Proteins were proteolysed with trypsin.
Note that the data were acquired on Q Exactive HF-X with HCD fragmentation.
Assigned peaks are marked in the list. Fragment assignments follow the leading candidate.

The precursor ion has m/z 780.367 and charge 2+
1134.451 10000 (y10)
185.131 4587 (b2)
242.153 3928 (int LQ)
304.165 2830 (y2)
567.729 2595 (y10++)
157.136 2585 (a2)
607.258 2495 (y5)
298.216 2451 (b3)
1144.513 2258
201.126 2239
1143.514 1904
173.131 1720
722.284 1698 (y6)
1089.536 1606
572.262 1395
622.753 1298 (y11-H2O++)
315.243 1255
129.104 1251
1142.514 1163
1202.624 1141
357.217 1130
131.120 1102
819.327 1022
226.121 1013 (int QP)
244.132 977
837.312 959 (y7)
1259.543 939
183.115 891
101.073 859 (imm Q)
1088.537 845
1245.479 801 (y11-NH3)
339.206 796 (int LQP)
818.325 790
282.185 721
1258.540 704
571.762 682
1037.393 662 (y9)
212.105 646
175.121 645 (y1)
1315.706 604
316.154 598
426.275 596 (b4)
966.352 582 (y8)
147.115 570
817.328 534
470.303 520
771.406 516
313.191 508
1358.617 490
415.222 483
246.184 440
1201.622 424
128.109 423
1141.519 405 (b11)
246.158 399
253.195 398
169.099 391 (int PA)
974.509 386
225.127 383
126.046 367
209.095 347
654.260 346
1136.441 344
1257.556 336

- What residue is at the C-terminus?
  Arginine, symbol R.

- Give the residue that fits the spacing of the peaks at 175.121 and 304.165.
  That is a gap of 129.044, so it matches glutamate (E) (residue mass 129.043).

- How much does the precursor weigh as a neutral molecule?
  Mass (neutral) 1558.719 Da, computed as (m/z − 1.00728) × 2.

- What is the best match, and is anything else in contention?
  AILQPAEDN(+0.98)GMDER
Confidence: 99%

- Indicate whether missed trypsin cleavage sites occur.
  Zero missed sites.

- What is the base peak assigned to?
  Peak m/z 1134.451 -> y10: the last 10 residues (PAEDNGMDER), charge 1+.